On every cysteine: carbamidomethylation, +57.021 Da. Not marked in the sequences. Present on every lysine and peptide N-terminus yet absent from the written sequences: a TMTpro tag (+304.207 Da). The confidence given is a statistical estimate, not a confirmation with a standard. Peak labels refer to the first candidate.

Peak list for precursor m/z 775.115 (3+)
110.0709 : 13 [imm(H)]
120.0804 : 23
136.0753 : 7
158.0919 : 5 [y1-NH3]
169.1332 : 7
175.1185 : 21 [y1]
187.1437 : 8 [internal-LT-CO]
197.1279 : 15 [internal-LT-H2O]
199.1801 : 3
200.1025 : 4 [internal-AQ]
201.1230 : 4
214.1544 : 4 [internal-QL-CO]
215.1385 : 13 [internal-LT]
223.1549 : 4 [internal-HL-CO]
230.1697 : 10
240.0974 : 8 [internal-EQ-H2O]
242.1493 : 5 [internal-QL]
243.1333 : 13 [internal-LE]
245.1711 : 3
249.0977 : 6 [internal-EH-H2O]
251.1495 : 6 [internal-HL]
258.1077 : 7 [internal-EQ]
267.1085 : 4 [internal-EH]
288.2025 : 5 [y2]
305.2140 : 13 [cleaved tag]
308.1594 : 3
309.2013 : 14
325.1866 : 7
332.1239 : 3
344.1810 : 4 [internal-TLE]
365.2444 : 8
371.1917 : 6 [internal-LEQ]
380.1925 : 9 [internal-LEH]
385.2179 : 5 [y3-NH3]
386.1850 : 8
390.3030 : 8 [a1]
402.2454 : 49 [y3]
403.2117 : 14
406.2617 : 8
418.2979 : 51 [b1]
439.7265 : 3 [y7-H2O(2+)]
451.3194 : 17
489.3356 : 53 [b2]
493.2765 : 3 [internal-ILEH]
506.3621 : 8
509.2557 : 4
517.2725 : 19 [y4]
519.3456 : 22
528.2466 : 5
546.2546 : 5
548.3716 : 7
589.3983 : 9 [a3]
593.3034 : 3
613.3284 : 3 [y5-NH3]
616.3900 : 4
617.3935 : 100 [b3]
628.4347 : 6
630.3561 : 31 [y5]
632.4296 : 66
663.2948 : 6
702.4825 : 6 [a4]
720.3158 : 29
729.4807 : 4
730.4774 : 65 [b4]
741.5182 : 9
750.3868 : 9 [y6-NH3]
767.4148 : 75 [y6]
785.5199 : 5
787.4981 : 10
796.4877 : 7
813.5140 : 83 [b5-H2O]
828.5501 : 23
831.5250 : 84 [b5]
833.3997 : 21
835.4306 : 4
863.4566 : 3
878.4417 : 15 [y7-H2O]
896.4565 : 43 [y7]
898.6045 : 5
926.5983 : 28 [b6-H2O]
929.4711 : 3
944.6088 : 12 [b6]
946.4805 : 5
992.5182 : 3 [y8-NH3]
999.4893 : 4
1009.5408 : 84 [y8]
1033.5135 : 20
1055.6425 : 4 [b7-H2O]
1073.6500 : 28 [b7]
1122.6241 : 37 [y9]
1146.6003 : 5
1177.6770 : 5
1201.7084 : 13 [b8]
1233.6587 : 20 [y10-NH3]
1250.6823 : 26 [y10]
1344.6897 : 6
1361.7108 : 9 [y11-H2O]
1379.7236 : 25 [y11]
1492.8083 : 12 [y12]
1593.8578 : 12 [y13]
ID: LAQLTLEQILEHLDNLR (0.99)
Modified residues: only the fixed ones
Elemental formula: C97[13C]7H176N26[15N]2O31
Calculated monoisotopic mass: 2322.3232 Da
Matched intensity: 73%
Protein match: Integrator complex subunit 3 (Ints3, Q7TPD0)
Protein's organism: Mus musculus
Measured neutral mass: 2322.323 Da
Order not shown by the fragments: none

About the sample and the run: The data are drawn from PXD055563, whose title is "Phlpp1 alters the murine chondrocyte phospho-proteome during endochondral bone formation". Species of origin: Mus musculus. Cell lysis in SDS/TEAB, S-trap trypsin digestion, TMTpro labelling, basic pH fractionation into 12 concatenated fractions; part analysed as total proteome, rest Fe-NTA phosphopeptide enriched; nanoLC C18 120 min gradient, Orbitrap Eclipse DDA. The sample: material: chondrocytes; extract: total protein (unenriched); fraction: 08. Digestion enzyme: trypsin.